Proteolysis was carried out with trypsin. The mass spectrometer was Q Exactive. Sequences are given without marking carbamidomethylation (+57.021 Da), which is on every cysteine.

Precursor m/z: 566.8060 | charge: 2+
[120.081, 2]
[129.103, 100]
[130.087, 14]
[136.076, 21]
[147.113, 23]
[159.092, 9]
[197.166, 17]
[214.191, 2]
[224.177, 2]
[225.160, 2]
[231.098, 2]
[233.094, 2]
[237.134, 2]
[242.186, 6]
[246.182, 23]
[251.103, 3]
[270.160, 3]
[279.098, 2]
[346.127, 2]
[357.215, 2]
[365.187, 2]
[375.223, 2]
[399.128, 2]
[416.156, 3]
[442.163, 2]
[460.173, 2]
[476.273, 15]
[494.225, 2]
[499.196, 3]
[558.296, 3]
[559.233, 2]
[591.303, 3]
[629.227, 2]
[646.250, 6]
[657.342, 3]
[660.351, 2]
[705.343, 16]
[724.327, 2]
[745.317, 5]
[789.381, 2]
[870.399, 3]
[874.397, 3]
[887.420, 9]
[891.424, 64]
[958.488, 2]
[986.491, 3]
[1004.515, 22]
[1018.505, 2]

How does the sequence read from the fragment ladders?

The precursor sits at m/z 566.8060 with charge 2+, so the neutral mass is 1131.597 Da.

y series, read from the C-terminus, starting from water plus a proton (19.018):
y1 147.113: +128.095 = K
y2 246.182: +99.069 = V
y3 375.223: +129.041 = E
y4 476.273: +101.050 = T
y5 591.303: +115.030 = D
y6 705.343: +114.040 = N
y7 891.424: +186.081 = W
y8 1004.515: +113.091 = L/I
MH+ - last y ion: 128.09 = K

From the N-terminus, the b series, with one proton (1.007) as its origin:
b2 242.186: +241.179 = perhaps K + L/I (order unknown)
b ion 657.342: +415.156 = a stretch that the mass alone does not identify
b ion 887.420: +230.078 = perhaps E + T (order unknown)
b ion 986.491: +99.071 = V
From the final b ion to the whole peptide (MH+ minus water): 128.10 = K

The assignment is KIWNDTEVK, and calculation gives its mass as 1131.592 Da. Telling L from I takes more than these masses.

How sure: 0.99
Fragment matches:
147.113  y1
246.182  y2
375.223  y3
476.273  y4
591.303  y5
705.343  y6
891.424  y7
1004.515  y8
242.186  b2
657.342  b5
887.420  b7
986.491  b8
129.103  y1-H2O
130.087  y1-NH3
357.215  y3-H2O
874.397  y7-NH3
224.177  b2-H2O
225.160  b2-NH3
870.399  b7-NH3
214.191  a2
558.296  precursor-NH3^2
231.098  int TE
346.127  int DTE
416.156  int WND
159.092  Imm-W